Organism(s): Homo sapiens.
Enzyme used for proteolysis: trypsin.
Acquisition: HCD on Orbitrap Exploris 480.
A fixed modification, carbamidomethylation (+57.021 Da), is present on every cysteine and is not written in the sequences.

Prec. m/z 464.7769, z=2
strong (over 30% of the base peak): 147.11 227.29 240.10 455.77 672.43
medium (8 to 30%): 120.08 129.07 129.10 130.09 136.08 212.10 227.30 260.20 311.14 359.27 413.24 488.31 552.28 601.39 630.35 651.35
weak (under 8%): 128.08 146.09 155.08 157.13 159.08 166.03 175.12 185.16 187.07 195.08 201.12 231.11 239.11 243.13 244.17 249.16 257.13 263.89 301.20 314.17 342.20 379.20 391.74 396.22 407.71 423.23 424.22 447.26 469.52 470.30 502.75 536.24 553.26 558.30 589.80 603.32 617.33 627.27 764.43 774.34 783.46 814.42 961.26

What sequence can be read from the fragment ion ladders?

The precursor has m/z 464.7769 and charge 2+, which gives a neutral mass of 927.539 Da.

Series: y; read from: C-terminus; start: water plus a proton (19.018):
y1 147.11: +128.09 = K
y2 260.20: +113.09 = L/I
y3 359.27: +99.07 = V
y4 488.31: +129.04 = E
y5 601.39: +113.08 = L/I
y6 672.43: +71.04 = A
Remaining mass between the last y ion and MH+: 256.12 = perhaps Q + Q

Sequence with mass gaps: [256.12 Da]ALEVLK. I and L are not distinguished.

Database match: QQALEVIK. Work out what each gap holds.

QQ accounts for the 256.12 gap (calc. 256.117).
Whole peptide: calculated 927.539 Da, measured 927.539.

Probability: 0.99
Peak labels:
m/z 147.11: y1
m/z 260.20: y2
m/z 359.27: y3
m/z 488.31: y4
m/z 601.39: y5
m/z 301.20: y5(2+)
m/z 672.43: y6
m/z 257.13: b2
m/z 129.10: y1-H2O
m/z 130.09: y1-NH3
m/z 470.30: y4-H2O
m/z 783.46: y7-NH3
m/z 391.74: y7-H2O(2+)
m/z 239.11: b2-H2O
m/z 240.10: b2-NH3
m/z 311.14: b3-NH3
m/z 423.23: b4-H2O
m/z 424.22: b4-NH3
m/z 552.28: b5-H2O
m/z 553.26: b5-NH3
m/z 651.35: b6-H2O
m/z 764.43: b7-H2O
m/z 455.77: parent-H2O(2+)
m/z 243.13: int LE
m/z 314.17: int ALE
m/z 342.20: int LEV
m/z 413.24: int ALEV